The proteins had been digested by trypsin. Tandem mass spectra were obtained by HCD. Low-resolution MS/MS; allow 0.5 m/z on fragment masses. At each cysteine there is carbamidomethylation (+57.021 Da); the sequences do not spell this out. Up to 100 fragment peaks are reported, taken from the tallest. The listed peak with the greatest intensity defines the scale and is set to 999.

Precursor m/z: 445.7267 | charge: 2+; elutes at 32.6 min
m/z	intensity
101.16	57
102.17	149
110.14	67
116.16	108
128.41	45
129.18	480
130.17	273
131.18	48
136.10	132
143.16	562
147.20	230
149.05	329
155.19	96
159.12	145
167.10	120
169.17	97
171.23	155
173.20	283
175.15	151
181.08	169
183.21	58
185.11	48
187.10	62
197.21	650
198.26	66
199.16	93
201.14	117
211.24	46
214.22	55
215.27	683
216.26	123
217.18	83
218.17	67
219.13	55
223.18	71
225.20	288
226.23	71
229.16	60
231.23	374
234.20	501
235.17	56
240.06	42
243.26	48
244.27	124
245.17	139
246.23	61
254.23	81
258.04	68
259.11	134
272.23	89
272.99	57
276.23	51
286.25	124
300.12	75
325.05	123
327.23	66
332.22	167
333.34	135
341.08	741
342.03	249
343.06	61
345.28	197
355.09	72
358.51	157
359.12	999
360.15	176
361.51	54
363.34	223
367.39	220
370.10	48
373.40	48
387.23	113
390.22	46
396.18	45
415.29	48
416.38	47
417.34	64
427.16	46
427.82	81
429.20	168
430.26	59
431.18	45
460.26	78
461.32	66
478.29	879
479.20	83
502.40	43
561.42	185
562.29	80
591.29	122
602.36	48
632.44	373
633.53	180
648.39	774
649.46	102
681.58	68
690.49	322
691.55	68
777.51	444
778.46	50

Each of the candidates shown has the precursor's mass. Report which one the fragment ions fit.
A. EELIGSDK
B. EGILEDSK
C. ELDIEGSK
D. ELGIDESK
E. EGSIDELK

The answer is ELGIDESK, option D.

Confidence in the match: 99%
Ions assigned: [(147.20, "y(1)"), (234.20, "y(2)"), (363.34, "y(3)"), (478.29, "y(4)"), (591.29, "y(5)"), (648.39, "y(6)"), (243.26, "b(2)"), (300.12, "b(3)"), (129.18, "y(1)-H2O"), (345.28, "y(3)-H2O"), (460.26, "y(4)-H2O"), (225.20, "b(2)-H2O"), (102.17, "a(1)"), (215.27, "a(2)"), (272.23, "a(3)"), (479.20, "y(4) iso1"), (649.46, "y(6) iso1")]